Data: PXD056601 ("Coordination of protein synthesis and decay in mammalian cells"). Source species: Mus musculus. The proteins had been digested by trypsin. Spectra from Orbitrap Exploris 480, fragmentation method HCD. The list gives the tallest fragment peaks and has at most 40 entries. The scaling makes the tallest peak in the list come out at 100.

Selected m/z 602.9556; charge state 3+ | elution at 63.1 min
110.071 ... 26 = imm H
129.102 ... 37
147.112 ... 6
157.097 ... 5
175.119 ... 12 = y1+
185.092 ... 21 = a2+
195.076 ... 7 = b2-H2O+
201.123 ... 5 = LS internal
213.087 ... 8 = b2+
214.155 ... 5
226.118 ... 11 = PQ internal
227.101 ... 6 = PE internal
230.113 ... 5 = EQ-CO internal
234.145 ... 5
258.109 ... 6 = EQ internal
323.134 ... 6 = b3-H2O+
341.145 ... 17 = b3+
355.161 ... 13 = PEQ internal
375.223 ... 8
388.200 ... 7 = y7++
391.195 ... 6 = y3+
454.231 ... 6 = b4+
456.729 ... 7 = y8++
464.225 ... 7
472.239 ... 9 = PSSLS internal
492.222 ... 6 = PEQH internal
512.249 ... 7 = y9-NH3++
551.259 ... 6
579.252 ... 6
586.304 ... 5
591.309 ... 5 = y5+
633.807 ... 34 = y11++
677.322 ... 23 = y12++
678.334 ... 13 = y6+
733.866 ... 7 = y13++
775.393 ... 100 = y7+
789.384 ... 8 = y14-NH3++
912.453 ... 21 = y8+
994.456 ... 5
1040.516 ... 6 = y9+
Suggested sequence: DPQLSPEQHPSSLSER, probability 99%
Chemical formula: C75H119N23O29
Calculated mass: 1805.8544 Da
Matched intensity: 81%
Species: Mus musculus
Observed mass: 1805.845 Da
Stretches of unproven order: D1-P2, P6-E7, S12-L13, S14-E15